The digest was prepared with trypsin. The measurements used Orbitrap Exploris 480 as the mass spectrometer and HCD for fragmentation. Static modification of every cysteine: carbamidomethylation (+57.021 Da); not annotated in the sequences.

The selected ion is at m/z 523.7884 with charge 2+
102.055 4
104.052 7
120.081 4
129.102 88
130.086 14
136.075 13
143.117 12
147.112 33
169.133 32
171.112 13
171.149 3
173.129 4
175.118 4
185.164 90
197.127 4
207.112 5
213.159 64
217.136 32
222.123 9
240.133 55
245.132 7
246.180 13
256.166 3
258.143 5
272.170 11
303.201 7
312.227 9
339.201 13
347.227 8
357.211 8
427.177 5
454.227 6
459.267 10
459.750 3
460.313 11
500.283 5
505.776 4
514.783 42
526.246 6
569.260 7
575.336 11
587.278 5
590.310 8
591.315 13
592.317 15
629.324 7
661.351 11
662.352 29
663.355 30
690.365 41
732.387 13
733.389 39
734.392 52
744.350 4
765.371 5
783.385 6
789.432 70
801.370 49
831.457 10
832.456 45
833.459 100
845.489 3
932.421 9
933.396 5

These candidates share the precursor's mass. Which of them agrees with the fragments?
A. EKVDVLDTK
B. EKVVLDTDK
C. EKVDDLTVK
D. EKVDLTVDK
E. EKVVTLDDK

Which one? C, EKVDDLTVK. Compare the matched b and y ions: 7 for A, 6 for B, 10 for C, 7 for D and 6 for E.

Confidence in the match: 99%
What each peak is: [(102.06, "a1+"), (129.10, "y1-H2O+"), (130.09, "y1-NH3+"), (147.11, "y1+"), (240.13, "b2-H2O+"), (246.18, "y2+"), (258.14, "b2+"), (339.20, "b3-H2O+"), (347.23, "y3+"), (357.21, "b3+"), (454.23, "b4-H2O+"), (459.27, "y8++"), (460.31, "y4+"), (514.78, "parent-H2O++"), (569.26, "b5-H2O+"), (575.34, "y5+"), (690.37, "y6+"), (783.39, "b7-H2O+"), (789.43, "y7+")]